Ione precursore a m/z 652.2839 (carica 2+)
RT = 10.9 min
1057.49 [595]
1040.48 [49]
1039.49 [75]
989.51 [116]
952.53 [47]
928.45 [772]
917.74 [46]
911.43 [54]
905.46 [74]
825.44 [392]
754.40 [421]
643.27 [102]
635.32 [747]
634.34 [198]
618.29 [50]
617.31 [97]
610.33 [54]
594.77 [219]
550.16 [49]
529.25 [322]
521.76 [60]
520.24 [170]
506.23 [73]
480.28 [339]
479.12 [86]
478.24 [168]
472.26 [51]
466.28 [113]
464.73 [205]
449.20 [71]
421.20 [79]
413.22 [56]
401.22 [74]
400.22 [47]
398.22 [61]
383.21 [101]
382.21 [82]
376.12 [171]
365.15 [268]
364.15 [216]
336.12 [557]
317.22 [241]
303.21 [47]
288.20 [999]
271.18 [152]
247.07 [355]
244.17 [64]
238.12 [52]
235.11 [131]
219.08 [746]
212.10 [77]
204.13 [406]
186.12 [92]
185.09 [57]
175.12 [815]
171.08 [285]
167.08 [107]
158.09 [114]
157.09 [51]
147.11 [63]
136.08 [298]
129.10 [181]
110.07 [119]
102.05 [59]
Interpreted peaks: 175.12 -> y1; 303.21 -> y2; 466.28 -> y3; 754.40 -> y6; 825.44 -> y7; 413.22 -> y7^2+; 928.45 -> y8; 464.73 -> y8^2+; 1057.49 -> y9; 529.25 -> y9^2+; 594.77 -> y10^2+; 247.07 -> b2; 376.12 -> b3; 479.12 -> b4; 550.16 -> b5; 158.09 -> y1-NH3; 911.43 -> y8-NH3; 520.24 -> y9-H2O^2+; 219.08 -> a2; 643.27 -> precursor-H2O^2+; 186.12 -> int GK; 102.05 -> Imm-E; 136.08 -> Imm-Y
Interpretation: DMECACGKYKR
Assignment confidence: very strong
Modifications: none | Elemental formula: C52H86N16O17S3 | Theoretical neutral mass: 1302.5519 Da | Backbone bonds with an ion: 8 of 10 | From protein: DNA-directed RNA polymerase subunit beta' (rpoC, B2UQY1) | Residues the ladder does not order: C6-K8

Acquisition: Sample species: Akkermansia muciniphila ATCC BAA-835. Sample conditions: strain: MucT (ATCC BAA-835); material: cells; medium: basal medium; treatment: vehicle control; time: 21 h. Digestion of the proteins employed trypsin. MS2 spectra: HCD, acquired on Orbitrap Exploris 480.